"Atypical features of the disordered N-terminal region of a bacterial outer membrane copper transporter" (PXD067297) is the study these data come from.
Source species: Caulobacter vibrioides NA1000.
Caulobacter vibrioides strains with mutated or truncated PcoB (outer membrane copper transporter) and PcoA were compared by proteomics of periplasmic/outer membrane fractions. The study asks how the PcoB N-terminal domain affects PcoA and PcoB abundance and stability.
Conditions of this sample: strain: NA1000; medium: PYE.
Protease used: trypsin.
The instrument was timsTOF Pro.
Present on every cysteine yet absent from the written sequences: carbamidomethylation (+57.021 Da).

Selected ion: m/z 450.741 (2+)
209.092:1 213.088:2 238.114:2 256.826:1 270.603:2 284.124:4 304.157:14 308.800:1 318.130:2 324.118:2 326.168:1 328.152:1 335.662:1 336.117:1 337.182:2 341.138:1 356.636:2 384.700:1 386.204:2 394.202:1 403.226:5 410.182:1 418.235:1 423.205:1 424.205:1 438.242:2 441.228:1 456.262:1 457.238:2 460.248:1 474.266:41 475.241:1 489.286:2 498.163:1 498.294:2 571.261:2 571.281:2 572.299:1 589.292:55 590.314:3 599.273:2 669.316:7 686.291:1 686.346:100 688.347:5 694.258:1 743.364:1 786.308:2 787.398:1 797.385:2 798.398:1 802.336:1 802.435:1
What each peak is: 304.157 = y2 +ER, 403.226 = y3 +V, 474.266 = y4 +A, 589.292 = y5 +D, 686.346 = y6 +P, 787.398 = y7 +T, 394.202 = y7 2+, 386.204 = y3-NH3, 456.262 = y4-H2O, 457.238 = y4-NH3, 571.281 = y5-H2O, 669.316 = y6-NH3, 213.088 = internal-PD, 284.124 = internal-PDA
Matches: {"LTPDAVER": "confident"}
Theoretical neutral mass: 899.4712 Da; Share of listed intensity explained: 80%; Cleavages seen: 6 of 7; Specificity: one end was not made by the enzyme; Residues the ladder does not order: E7-R8